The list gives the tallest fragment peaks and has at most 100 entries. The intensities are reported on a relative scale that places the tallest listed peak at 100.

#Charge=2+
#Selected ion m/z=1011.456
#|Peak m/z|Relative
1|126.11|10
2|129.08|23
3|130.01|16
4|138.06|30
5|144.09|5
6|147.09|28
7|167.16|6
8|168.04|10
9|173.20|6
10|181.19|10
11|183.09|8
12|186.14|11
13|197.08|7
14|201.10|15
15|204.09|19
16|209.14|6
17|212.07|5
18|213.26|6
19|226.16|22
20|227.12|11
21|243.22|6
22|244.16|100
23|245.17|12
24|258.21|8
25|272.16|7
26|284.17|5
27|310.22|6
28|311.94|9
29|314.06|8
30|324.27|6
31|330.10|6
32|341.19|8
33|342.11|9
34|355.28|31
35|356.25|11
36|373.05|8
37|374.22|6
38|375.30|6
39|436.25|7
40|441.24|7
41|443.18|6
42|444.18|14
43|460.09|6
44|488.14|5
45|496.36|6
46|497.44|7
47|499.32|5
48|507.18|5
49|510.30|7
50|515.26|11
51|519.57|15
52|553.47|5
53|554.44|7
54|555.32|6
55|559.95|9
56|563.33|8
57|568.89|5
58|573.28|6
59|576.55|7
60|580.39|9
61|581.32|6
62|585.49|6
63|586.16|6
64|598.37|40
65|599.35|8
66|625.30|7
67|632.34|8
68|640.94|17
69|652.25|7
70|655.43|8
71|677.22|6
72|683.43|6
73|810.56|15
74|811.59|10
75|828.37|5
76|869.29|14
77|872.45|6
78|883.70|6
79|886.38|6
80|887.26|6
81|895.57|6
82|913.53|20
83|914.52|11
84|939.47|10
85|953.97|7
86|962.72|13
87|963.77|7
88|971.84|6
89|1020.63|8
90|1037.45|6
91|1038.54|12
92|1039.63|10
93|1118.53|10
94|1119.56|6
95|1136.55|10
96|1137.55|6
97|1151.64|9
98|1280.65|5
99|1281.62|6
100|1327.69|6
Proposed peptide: EQTRT(+79.97)PDEVLEAEAEPK (confidence 0.95)
Chemical formula: C81H133N22O36P
Calculated monoisotopic mass: 2020.8990 Da
Bonds covered: 9 of 16
Protein match: Eukaryotic translation initiation factor 4 gamma 3 (Eif4g3, Q80XI3)
Position in protein: 509-525
Taxon: Mus musculus
Fragment ions:
244.16 → y2
598.37 → b5-H3PO4
355.28 → y3-H2O
147.09 → y1
129.08 → y1-H2O
226.16 → y2-H2O
640.94 → b11-H3PO4 2+
810.56 → b7-H3PO4
444.18 → y4
962.72 → prec-H3PO4 2+
1038.54 → b9-H3PO4
515.26 → b4
356.25 → y3-H2O iso1
1136.55 → b9
1118.53 → b9-H2O
1039.63 → b9-H3PO4 iso1
939.47 → b8-H3PO4
1151.64 → b10-H3PO4
342.11 → b3-NH3
373.05 → y3
341.19 → b3-H2O
258.21 → b2
599.35 → b5-H3PO4 iso1
1037.45 → b8
1137.55 → b9 iso1
573.28 → y5
886.38 → y8
1280.65 → b11-H3PO4

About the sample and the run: The analysed material came from Mus musculus. Acquisition was done on Orbitrap Fusion Lumos. Expect fragment mass errors of up to 0.5 m/z.